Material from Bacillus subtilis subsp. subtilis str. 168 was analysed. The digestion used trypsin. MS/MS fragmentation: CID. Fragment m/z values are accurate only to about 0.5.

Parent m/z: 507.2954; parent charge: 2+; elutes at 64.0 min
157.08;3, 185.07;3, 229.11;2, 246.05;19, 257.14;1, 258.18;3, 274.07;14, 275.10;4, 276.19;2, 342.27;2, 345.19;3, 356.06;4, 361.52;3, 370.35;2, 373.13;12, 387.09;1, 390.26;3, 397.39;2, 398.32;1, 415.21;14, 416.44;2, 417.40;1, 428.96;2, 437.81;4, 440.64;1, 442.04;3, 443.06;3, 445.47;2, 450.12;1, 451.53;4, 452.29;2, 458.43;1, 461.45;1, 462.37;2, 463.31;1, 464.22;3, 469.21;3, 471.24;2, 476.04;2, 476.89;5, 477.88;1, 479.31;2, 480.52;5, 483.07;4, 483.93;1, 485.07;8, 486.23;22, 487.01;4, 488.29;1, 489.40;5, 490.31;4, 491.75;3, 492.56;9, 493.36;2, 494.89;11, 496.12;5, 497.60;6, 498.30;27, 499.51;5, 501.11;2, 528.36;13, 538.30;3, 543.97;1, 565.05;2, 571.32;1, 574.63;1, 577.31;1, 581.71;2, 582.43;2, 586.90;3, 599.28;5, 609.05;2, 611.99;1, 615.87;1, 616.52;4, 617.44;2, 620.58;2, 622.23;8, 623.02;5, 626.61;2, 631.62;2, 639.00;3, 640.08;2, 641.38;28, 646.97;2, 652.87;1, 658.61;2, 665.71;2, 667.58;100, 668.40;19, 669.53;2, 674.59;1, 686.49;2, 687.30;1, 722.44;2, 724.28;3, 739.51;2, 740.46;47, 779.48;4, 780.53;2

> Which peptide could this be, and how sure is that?
C(+57.02)IVIIPNGK
Chance of being right: 95%
Could also be: none found

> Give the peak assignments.
246.05 (a2), 274.07 (b2), 345.19 (a3), 373.13 (b3), 415.21 (y4), 486.23 (b4), 498.30 (precursor-H2O^2+), 528.36 (y5), 599.28 (b5), 641.38 (y6), 740.46 (y7)